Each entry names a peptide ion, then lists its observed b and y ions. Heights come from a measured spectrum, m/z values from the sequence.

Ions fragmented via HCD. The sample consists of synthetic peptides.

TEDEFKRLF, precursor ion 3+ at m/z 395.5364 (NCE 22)
-----
166.086 2 <y1>;
231.098 8 <b2>;
346.124 3 <b3>;
355.721 18 <y5 2+>;
420.242 5 <y6 2+>;
435.271 4 <y3>;
477.756 81 <y7 2+>;
542.277 100 <y8 2+>;
563.366 4 <y4>;
710.435 4 <y5>
-----

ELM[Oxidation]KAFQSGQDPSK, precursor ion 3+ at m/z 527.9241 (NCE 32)
-----
147.113 10 <y1>;
234.145 9 <y2>;
243.134 2 <b2>;
331.198 85 <y3>;
446.225 15 <y4>;
574.283 7 <y5>;
589.301 3 <b5>;
596.801 9 <y11 2+>;
631.305 34 <y6>;
670.319 11 <y12 2+>;
718.337 100 <y7>;
846.395 9 <y8>;
993.464 6 <y9>;
1064.501 6 <y10>
-----

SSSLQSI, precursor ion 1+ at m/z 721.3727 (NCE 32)
-----
132.102 41 <y1>;
175.071 30 <b2>;
262.103 80 <b3>;
347.193 100 <y3>;
375.187 61 <b4>;
503.246 23 <b5>;
590.278 18 <b6>
-----

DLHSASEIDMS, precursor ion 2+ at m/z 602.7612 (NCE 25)
-----
106.050 6 <y1>;
229.118 8 <b2>;
237.090 15 <y2>;
352.117 3 <y3>;
366.177 4 <b3>;
370.664 2 <b7 2+>;
427.206 4 <b8 2+>;
453.209 2 <b4>;
484.720 24 <b9 2+>;
524.246 6 <b5>;
594.244 6 <y5>;
611.278 4 <b6>;
740.321 28 <b7>;
853.405 17 <b8>;
968.432 100 <b9>;
1099.472 4 <b10>
-----

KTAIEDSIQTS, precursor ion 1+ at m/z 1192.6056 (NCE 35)
-----
106.050 4 <y1>;
207.098 2 <y2>;
230.150 17 <b2>;
301.187 24 <b3>;
335.156 19 <y3>;
414.271 54 <b4>;
543.314 66 <b5>;
658.341 100 <b6>;
745.373 85 <b7>;
779.342 2 <y7>;
858.457 97 <b8>;
986.515 50 <b9>;
1087.563 21 <b10>
-----

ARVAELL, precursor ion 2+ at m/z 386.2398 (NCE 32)
-----
132.102 29 <y1>;
228.146 5 <b2>;
245.186 4 <y2>;
327.214 3 <b3>;
398.251 13 <b4>;
527.294 100 <b5>;
640.378 20 <b6>
-----

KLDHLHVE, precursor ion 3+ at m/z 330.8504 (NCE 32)
-----
148.060 100 <y1>;
247.129 21 <y2>;
317.669 7 <y5 2+>;
357.213 5 <b3>;
372.711 8 <b6 2+>;
375.182 10 <y6 2+>;
384.188 28 <y3>;
431.725 4 <y7 2+>;
494.272 17 <b4>;
497.272 7 <y4>;
607.356 16 <b5>;
634.331 5 <y5>;
744.415 4 <b6>;
749.358 7 <y6>
-----

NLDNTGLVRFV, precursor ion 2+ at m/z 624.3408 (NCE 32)
-----
118.086 8 <y1>;
228.134 22 <b2>;
265.155 12 <y2>;
343.161 17 <b3>;
421.256 46 <y3>;
520.324 41 <y4>;
633.408 21 <y5>;
690.430 100 <y6>;
791.477 53 <y7>;
905.520 52 <y8>;
983.527 7 <b9>;
1020.547 47 <y9>
-----

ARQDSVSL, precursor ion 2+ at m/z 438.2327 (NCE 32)
-----
132.102 72 <y1>;
219.134 87 <y2>;
228.146 6 <b2>;
236.119 1 <b4 2+>;
279.635 5 <b5 2+>;
356.204 3 <b3>;
372.685 6 <b7 2+>;
471.231 42 <b4>;
558.263 100 <b5>;
657.331 63 <b6>;
744.363 28 <b7>
-----

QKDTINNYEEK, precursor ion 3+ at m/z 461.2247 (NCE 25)
-----
147.113 16 <y1>;
257.161 2 <b2>;
276.155 31 <y2>;
284.634 5 <y4 2+>;
293.663 6 <b5 2+>;
341.656 4 <y5 2+>;
350.685 4 <b6 2+>;
398.677 16 <y6 2+>;
405.198 34 <y3>;
407.706 4 <b7 2+>;
455.219 94 <y7 2+>;
473.235 23 <b4>;
553.759 2 <b9 2+>;
568.261 58 <y4>;
586.320 10 <b5>;
618.281 4 <b10 2+>;
627.304 10 <y10 2+>;
682.304 68 <y5>;
700.362 6 <b6>;
796.347 100 <y6>;
814.405 4 <b7>;
909.431 3 <y7>;
1010.479 1 <y8>;
1125.506 2 <y9>
-----

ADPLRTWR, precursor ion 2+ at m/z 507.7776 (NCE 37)
-----
175.119 9 <y1>;
187.071 2 <b2>;
309.677 1 <y4 2+>;
361.198 2 <y2>;
366.219 1 <y5 2+>;
414.746 100 <y6 2+>;
462.246 4 <y3>;
654.357 3 <b6>
-----

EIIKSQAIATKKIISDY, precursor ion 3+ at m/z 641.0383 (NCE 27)
-----
182.081 100 <y1>;
243.134 50 <b2>;
297.108 50 <y2>;
712.945 25 <b13 2+>;
719.401 75 <y13 2+>;
769.487 25 <b14 2+>;
770.441 50 <b7>;
783.448 75 <y14 2+>;
839.991 100 <y15 2+>;
870.517 50 <b16 2+>;
967.546 25 <y8>;
1038.583 50 <y9>
-----

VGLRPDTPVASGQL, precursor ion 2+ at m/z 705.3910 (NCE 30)
-----
132.102 7 <y1>;
260.160 22 <y2>;
317.182 11 <y3>;
404.214 13 <y4>;
418.735 22 <b8 2+>;
426.282 18 <b4>;
468.269 24 <b9 2+>;
475.251 15 <y5>;
503.788 25 <b10 2+>;
547.304 17 <b11 2+>;
575.814 7 <b12 2+>;
638.362 31 <b6>;
639.844 9 <b13 2+>;
671.372 17 <y7>;
739.410 47 <b7>;
836.462 6 <b8>;
935.531 95 <b9>;
1006.568 100 <b10>;
1093.600 40 <b11>;
1140.601 3 <y11>;
1150.621 42 <b12>;
1278.680 4 <b13>
-----

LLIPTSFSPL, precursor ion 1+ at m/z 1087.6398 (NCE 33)
-----
227.175 42 <b2>;
229.155 52 <y2>;
316.187 24 <y3>;
340.259 9 <b3>;
437.312 3 <b4>;
550.287 2 <y5>;
625.392 3 <b6>;
748.388 100 <y7>;
772.460 6 <b7>;
859.492 9 <b8>;
861.472 12 <y8>
-----